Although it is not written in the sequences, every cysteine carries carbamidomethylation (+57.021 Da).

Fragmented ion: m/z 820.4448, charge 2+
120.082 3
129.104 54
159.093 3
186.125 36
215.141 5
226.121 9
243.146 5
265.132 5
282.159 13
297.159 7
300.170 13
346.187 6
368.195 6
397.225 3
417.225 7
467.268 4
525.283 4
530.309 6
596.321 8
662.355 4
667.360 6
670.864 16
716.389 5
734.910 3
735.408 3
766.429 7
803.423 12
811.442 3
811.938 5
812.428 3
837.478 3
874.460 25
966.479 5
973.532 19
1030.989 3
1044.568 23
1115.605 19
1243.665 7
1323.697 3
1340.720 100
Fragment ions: 346.187 y4 | 417.225 y5 | 530.309 y6 | 716.389 y7 | 803.423 y8 | 874.460 y9 | 973.532 y10 | 1044.568 y11 | 1115.605 y12 | 1243.665 y13 | 1340.720 y14 | 670.864 y14^2+ | 734.910 y15^2+ | 300.170 b4 | 397.225 b5 | 525.283 b6 | 596.321 b7 | 667.360 b8 | 766.429 b9 | 1323.697 y14-NH3 | 662.355 y14-NH3^2+ | 282.159 b4-H2O | 811.442 p-H2O^2+ | 811.938 p-NH3^2+ | 186.125 int(GK) | 226.121 int(PQ) | 243.146 int(GGK) | 297.159 int(PQA) | 368.195 int(PQAA) | 467.268 int(PQAAV) | 159.093 imm W | 735.408 y15^2+ 13C
Putative IDs:
- GGGKPQAAVASWLAGGGR 99%
Modified residues: none
Elemental formula: C71H114N24O21
Theoretical neutral mass: 1638.8590 Da
Mass error: +9.8 ppm
Explained intensity: 83%
Cleavages seen: 12 of 17
From protein: Glucoside xylosyltransferase 1 (GXYLT1, Q4G148)
Residues: 37-54
Protein's organism: Homo sapiens
Order not shown by the fragments: G15-R18

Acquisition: Source organism: Homo sapiens. The experiment used HCD for fragmentation.